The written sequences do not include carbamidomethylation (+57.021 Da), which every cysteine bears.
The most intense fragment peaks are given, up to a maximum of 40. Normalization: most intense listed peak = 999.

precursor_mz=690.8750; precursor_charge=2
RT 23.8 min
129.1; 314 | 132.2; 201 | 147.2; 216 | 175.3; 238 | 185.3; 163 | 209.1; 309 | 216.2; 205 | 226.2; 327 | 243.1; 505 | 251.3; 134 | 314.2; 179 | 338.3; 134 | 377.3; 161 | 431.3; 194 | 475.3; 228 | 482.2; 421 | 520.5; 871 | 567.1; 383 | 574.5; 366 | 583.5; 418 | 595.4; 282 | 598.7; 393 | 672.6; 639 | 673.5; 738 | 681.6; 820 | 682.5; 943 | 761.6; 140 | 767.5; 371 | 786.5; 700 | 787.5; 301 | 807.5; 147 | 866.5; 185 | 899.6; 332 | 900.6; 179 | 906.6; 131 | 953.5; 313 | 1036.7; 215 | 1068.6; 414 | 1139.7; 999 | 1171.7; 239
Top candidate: SQEHIVLVHYR, very strong, 99%
Mass error: +3.2 ppm; Cleavages seen: 8 of 10; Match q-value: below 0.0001; Order not shown by the fragments: S1-Q2, V6-L7
Ions assigned:
129.1; 314 ? | 132.2; 201 ? | 147.2; 216 ? | 175.3; 238 y1 | 185.3; 163 ? | 209.1; 309 ? | 216.2; 205 b2 | 226.2; 327 ? | 243.1; 505 ? | 251.3; 134 ? | 314.2; 179 ? | 338.3; 134 y2 | 377.3; 161 ? | 431.3; 194 ? | 475.3; 228 y3 | 482.2; 421 b4 | 520.5; 871 ? | 567.1; 383 ? | 574.5; 366 y4 | 583.5; 418 y9(2+) | 595.4; 282 b5 | 598.7; 393 ? | 672.6; 639 ? | 673.5; 738 ? | 681.6; 820 parent-H2O(2+) | 682.5; 943 ? | 761.6; 140 ? | 767.5; 371 ? | 786.5; 700 y6 | 787.5; 301 y6 13C | 807.5; 147 b7 | 866.5; 185 ? | 899.6; 332 y7 | 900.6; 179 y7 13C | 906.6; 131 b8 | 953.5; 313 ? | 1036.7; 215 y8 | 1068.6; 414 ? | 1139.7; 999 ? | 1171.7; 239 ?

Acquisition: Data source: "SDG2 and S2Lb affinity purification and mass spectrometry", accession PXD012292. The analysed material came from Arabidopsis thaliana. Recorded for this sample: material: seedlings; time: 10 days old. Proteolysis: trypsin. The experiment used Orbitrap Fusion as its mass spectrometer. The fragment scans are low resolution (about ±0.5 m/z).